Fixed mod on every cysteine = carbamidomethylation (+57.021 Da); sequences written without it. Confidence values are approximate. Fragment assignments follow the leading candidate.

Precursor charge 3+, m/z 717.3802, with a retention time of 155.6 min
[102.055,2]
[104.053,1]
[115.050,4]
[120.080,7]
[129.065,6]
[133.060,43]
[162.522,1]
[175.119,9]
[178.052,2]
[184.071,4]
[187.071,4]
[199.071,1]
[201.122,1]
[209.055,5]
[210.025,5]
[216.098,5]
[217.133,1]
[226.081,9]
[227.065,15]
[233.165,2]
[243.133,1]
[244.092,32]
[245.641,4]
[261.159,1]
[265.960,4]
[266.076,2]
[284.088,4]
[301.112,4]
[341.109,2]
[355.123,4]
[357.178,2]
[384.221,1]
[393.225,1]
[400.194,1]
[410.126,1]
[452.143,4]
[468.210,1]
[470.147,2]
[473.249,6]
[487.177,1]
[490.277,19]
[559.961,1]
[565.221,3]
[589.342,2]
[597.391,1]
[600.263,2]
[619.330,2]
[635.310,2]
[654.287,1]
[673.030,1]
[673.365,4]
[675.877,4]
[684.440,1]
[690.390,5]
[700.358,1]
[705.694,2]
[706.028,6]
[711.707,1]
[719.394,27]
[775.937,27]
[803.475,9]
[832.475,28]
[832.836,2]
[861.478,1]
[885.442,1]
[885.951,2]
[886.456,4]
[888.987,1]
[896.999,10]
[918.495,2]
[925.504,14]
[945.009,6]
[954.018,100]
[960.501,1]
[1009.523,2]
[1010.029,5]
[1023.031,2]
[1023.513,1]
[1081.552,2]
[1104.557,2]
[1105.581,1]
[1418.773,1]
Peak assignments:
175.119	y1 +R
393.225	y3 +FA
490.277	y4 +P
245.641	y4(2+)
589.342	y5 +V
690.390	y6 +T
803.475	y7 +L
918.495	y8 +D
1081.552	y9 +Y
619.330	y10(2+) +R
675.877	y11(2+) +L
719.394	y12(2+) +S
775.937	y13(2+) +L
832.475	y14(2+) +L
896.999	y15(2+) +E
925.504	y16(2+) +G
954.018	y17(2+) +G
244.092	b2 +DQ
301.112	b3 +G
487.177	b5 +GE
600.263	b6 +L
473.249	y4-17
673.365	y6-17
945.009	y17-18(2+)
1009.523	y18-17(2+)
226.081	b2-18
227.065	b2-17
284.088	b3-17
341.109	b4-17
470.147	b5-17
216.098	a2
711.707	parent-17(3+)
115.050	int. GG
187.071	int. GE
201.122	int. LS
243.133	int. EL
357.178	int. GGEL
102.055	imm E
120.080	imm F
Interpretation: DQGGELLSLRYDLTVPFAR, near certain, 99%
Modifications: none | Precursor mass error: +0.9 ppm | Cleavages seen: 16 of 18 | Neutral mass: 2149.119 Da

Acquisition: organism=Homo sapiens. Sample details: material: UPS1 protein standard spike-in; dose: 300 fmol UPS1; method: Q Exactive shotgun LC-MS/MS. The proteins underwent trypsin digestion. MS/MS fragmentation: HCD.